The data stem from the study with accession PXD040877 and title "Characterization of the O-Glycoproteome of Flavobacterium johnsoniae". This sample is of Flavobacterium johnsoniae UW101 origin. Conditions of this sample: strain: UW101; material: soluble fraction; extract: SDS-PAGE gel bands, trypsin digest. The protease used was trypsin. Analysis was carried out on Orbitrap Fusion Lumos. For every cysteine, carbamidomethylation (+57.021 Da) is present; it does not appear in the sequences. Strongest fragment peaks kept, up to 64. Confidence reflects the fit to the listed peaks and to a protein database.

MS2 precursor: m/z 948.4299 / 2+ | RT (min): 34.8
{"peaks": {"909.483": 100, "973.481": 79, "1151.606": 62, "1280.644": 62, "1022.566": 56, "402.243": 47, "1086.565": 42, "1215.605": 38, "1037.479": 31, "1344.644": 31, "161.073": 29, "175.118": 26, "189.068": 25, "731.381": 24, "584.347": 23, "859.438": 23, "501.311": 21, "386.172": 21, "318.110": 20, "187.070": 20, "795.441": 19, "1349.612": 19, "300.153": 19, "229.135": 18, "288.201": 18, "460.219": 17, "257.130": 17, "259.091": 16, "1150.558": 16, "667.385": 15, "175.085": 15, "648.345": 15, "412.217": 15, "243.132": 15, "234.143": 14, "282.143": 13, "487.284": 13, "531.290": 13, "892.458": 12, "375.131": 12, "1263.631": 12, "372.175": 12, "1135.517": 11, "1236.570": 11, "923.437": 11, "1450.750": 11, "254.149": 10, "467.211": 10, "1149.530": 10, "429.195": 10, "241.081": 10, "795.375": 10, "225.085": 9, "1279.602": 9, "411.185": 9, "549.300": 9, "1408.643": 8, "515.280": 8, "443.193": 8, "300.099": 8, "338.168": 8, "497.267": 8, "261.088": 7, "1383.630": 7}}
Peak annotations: y1 +R 175.12, y2 +L 288.20, y3 +N 402.24, y4 +V 501.31, y5 +M(+15.99) 648.35, y6 +M(+15.99) 795.38, y7 +Q 923.44, y8 +N 1037.48, y9 +I 1150.56, y10 +E 1279.60, y11 +E 1408.64, b2 +GM 189.07, b3 +E 318.11, b4 +G 375.13, y5-CH4SO 584.35, y6-CH4SO 731.38, y7-CH4SO 859.44, y8-CH4SO 973.48, y9-CH4SO 1086.57, y10-CH4SO 1215.61, y11-CH4SO 1344.64, b3-H2O 300.10, a2 161.07, EGL-H2O internal 282.14, EGL internal 300.15, LEE internal 372.18, EGLE internal 429.20
Proposed peptides:
  GMEGLEEINQM(+15.99)M(+15.99)VNLR (0.99)
Modified residues: oxidation on M11 and oxidation on M12
Calculated mass: 1894.8587 Da
Backbone bonds with an ion: 14 of 15
Protein: Phosphoglucomutase/phosphomannomutase alpha/beta/alpha domain I (Fjoh_0112, A5FNR5)
Organism: Flavobacterium johnsoniae
Stretches of unproven order: G1-M2